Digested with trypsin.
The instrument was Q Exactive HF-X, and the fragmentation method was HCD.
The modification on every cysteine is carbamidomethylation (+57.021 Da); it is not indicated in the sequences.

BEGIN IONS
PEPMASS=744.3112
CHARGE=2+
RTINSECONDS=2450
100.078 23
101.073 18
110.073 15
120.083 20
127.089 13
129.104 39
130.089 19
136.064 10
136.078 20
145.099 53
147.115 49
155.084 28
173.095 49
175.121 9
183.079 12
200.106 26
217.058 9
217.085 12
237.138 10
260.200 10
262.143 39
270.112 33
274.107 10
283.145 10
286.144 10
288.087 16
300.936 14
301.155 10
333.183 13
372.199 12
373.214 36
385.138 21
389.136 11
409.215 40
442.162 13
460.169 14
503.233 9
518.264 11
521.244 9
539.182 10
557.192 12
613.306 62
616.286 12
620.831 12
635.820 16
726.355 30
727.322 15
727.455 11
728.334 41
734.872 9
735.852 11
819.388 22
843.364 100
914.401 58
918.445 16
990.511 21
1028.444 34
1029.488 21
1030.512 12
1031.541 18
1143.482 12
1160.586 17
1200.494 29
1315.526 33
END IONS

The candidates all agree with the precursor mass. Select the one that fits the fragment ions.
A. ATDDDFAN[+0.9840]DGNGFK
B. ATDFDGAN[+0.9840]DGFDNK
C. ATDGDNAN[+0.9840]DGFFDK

C.

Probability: 99%
Ions assigned:
147.12: y1
262.14: y2
409.22: y3
613.31: y5
728.33: y6
843.36: y7
914.40: y8
1028.44: y9
1143.48: y10
1200.49: y11
1315.53: y12
173.10: b2
460.17: b5
129.10: y1-H2O
130.09: y1-NH3
155.08: b2-H2O
270.11: b3-H2O
442.16: b5-H2O
557.19: b6-NH3
145.10: a2
217.09: internal-TD
274.11: internal-TDG
288.09: internal-DGD
389.14: internal-TDGD
120.08: imm(F)